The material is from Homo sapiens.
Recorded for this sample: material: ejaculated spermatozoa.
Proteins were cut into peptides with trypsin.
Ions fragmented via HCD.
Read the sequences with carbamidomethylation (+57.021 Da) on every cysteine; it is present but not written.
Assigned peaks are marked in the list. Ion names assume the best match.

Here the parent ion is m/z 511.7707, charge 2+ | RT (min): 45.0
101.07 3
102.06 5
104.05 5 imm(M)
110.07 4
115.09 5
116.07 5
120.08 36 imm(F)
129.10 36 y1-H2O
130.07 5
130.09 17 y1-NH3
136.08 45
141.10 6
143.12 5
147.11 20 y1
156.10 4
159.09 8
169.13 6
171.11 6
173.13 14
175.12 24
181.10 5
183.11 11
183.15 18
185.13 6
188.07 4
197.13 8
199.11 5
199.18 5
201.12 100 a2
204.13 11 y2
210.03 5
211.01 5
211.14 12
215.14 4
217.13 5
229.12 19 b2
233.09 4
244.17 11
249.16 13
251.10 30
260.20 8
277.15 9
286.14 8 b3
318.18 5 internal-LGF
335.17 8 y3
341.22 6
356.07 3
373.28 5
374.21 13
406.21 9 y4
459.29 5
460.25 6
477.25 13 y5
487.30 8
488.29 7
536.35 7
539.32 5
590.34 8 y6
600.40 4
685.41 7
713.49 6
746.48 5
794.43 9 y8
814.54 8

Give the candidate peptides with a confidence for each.
DLGFIAAMGK [0.99]

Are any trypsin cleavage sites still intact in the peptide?
None present.

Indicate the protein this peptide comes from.
Dynein axonemal heavy chain 10 (DNAH10, Q8IVF4), residues 2564 to 2573.